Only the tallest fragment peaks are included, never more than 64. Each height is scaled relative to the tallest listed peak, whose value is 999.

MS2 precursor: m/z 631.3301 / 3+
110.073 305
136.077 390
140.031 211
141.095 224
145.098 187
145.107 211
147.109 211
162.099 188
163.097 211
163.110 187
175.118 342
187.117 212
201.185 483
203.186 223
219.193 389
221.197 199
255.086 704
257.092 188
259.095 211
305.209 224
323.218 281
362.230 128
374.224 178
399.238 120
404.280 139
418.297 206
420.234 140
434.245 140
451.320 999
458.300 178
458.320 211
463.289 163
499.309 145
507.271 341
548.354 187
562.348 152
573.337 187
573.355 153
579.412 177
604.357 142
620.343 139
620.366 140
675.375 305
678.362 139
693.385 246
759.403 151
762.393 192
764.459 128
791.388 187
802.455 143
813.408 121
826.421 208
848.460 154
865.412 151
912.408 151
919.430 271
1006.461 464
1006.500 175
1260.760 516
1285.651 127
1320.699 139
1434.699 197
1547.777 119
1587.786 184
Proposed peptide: [iTRAQ8plex]-SDLLDREADDLAVR
Confidence: strong, 90%
Modifications: an iTRAQ 8-plex tag on the N-terminus; Calculated mass: 1890.9954 Da; Matched intensity: 14%; Backbone bonds with an ion: 8 of 13; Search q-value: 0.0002; Neutral mass: 1890.968 Da
Annotation: 175.12 = y1, 458.30 = y4, 507.27 = b2, 573.34 = y5, 620.37 = b3, 693.39 = y12++, 759.40 = y7, 848.46 = b5, 1434.70 = b10, 1547.78 = b11

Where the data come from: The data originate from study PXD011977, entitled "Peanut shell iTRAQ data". Source species: Arachis hypogaea. The sample: run type: fraction series; material: shell; extract: high-pH reversed-phase peptide fraction; itraq channels: mixed treatment conditions. enzyme=trypsin. The peptides were measured on TripleTOF 5600.